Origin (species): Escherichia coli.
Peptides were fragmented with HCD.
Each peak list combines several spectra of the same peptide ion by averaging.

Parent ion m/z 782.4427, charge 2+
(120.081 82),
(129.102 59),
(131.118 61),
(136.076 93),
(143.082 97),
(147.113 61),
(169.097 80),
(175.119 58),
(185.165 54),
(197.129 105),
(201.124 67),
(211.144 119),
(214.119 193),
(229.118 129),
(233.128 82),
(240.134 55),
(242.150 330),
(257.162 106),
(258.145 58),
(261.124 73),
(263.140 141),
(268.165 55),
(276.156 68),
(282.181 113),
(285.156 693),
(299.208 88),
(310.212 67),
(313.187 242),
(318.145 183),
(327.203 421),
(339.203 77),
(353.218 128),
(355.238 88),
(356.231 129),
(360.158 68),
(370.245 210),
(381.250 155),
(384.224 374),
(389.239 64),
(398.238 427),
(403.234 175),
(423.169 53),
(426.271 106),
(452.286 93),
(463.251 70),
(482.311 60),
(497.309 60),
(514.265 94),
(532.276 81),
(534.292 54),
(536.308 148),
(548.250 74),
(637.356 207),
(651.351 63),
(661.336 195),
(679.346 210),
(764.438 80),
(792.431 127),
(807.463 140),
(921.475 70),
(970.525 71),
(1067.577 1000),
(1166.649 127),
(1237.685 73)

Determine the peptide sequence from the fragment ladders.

In neutral form, the 2+ precursor at m/z 782.4427 has a mass of 1562.871 Da.

y fragments, read from the C-terminus, starting with one water and one proton (19.018):
y1 147.113: +128.095 = K
y2 276.156: +129.043 = E
y3 389.239: +113.083 = L/I
y4 536.308: +147.069 = F
y5 637.356: +101.048 = T
y7 807.463: +170.107 = possibly A + V, or G + L/I (order not shown)
y8 970.525: +163.062 = Y
y9 1067.577: +97.052 = P
y10 1166.649: +99.072 = V
y11 1237.685: +71.036 = A
Gap from the last y ion to MH+: 326.19 = a gap (residues unknown)

b series, read from the N-terminus, beginning at a proton (1.007):
b2 143.082: +142.075 = a mass that would fit A + A
b4 327.203: +184.121 = possibly A + L/I (order not shown)
b5 398.238: +71.035 = A
b6 497.309: +99.071 = V

The steps fix <142.075><184.121>AVPY<170.107>TFLEK, where a mass stands for residues that they leave open. Leu and Ile weigh the same, so both are written L.

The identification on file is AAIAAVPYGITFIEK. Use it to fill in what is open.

142.075 = AA (calculated 142.074)
184.121 = IA (calculated 184.121)
170.107 = GI (calculated 170.106)
Its calculated mass is 1562.871 Da, and the precursor gives 1562.871.

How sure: very strong
Interpreted peaks:
m/z 120.08: immonium F
m/z 129.10: y(1)-18
m/z 136.08: immonium Y
m/z 143.08: b(2)
m/z 147.11: y(1)
m/z 242.15: int(AAV)
m/z 258.15: y(2)-18
m/z 268.17: int(AVP)
m/z 276.16: y(2)
m/z 299.21: a(4)
m/z 318.15: int(PYG)
m/z 327.20: b(4)
m/z 339.20: int(AAVP)
m/z 355.24: int(IAAV)
m/z 370.25: a(5)
m/z 389.24: y(3)
m/z 398.24: b(5)
m/z 497.31: b(6)
m/z 532.28: int(PYGIT)
m/z 534.29: y(9)^2+
m/z 536.31: y(4)
m/z 637.36: y(5)
m/z 679.35: int(PYGITF)
m/z 807.46: y(7)
m/z 970.53: y(8)
m/z 1067.58: y(9)
m/z 1166.65: y(10)
m/z 1237.69: y(11)